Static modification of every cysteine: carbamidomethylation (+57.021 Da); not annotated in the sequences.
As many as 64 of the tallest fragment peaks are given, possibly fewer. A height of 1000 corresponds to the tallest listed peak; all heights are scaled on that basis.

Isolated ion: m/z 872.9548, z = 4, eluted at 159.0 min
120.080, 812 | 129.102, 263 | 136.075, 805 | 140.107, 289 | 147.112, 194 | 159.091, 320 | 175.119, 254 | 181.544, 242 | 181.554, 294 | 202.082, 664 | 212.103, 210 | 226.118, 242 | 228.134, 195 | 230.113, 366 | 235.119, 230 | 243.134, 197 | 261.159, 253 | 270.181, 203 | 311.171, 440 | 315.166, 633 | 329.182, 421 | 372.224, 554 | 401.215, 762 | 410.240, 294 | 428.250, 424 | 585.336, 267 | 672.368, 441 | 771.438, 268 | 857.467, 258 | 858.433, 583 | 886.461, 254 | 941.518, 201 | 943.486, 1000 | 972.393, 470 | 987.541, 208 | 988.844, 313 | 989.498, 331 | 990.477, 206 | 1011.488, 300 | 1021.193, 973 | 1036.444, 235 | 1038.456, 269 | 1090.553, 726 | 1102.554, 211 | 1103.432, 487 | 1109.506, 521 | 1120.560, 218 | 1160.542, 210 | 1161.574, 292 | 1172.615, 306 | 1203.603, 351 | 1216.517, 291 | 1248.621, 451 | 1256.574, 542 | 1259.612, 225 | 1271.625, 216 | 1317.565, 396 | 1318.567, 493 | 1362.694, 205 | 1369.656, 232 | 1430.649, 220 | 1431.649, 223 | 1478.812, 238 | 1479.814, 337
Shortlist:
#1 QTVVPPPMCTYQLLFPHPVN[+0.9840]QVTFLAHPQK	55%
#2 QTVVPPPMCTYQLLFPHPVNQVTFLAHPQK at M+1	25%
#3 QTVVPPPMCTYQLLFPHPVNQ[+0.9840]VTFLAHPQK	5%
#4 something unlisted	15%
Protein match: Elongator complex protein 1 (ELP1, O95163)
Location: 406-435
Measured neutral mass: 3487.790 Da
Matched peaks (first sequence): {"immonium F": 120.080, "y(1)-H2O": 129.102, "immonium Y": 136.075, "y(1)": 147.112, "b(2)-H2O": 212.103, "b(2)": 230.113, "b(3)-H2O": 311.171, "b(3)": 329.182, "y(3)": 372.224, "b(4)-H2O": 410.240, "b(4)": 428.250, "y(15)^2+": 857.467, "y(8)": 941.518, "y(17)^2+": 987.541, "y(25)^3+": 988.844, "y(26)^3+": 1021.193, "b(11)-H2O": 1256.574, "y(13)": 1479.814}

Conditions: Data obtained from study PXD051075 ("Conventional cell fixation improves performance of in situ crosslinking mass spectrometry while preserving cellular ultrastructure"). The study covers Escherichia coli and Homo sapiens. The digesting enzyme was trypsin. Instrument and fragmentation method: Orbitrap Eclipse, HCD.